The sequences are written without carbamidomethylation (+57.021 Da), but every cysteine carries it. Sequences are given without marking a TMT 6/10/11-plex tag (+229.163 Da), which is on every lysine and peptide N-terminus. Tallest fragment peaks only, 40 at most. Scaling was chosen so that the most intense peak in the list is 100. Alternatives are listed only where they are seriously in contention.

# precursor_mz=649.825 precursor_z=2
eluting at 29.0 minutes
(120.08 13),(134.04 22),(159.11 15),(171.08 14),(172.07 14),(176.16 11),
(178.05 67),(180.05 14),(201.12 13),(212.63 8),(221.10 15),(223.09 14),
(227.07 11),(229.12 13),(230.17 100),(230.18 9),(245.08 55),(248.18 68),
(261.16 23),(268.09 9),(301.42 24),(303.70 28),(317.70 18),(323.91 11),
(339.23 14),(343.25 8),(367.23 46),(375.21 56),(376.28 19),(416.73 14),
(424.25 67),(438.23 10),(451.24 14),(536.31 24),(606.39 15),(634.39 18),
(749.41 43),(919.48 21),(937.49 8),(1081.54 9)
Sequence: HGPLDTSVED
Reliability: 0.99
Not ruled out: -
Modified residues: only the fixed ones; Chemical formula: C52[13C]4H88N13[15N]O21; Cleavages seen: 6 of 9; Source protein: Arf-GAP with GTPase, ANK repeat and PH domain-containing protein 2 (Agap2, Q3UHD9); Position in protein: 1073-1082; Observed mass: 1297.635 Da; Residues the ladder does not order: P3-L4, T6-S7, V8-E9
Annotation:
* 134.04 = y1
* 230.17 = cleaved tag
* 245.08 = y2-H2O
* 339.23 = a1
* 367.23 = b1
* 375.21 = b5²⁺
* 416.73 = b6-H2O²⁺
* 424.25 = b2
* 606.39 = a4
* 634.39 = b4
* 749.41 = b5
* 919.48 = b7-H2O
* 937.49 = b7

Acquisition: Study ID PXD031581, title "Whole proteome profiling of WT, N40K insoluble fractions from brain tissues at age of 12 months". Origin (species): Mus musculus. For digestion, trypsin was used. Mass spectrometer Q Exactive HF, fragmentation HCD.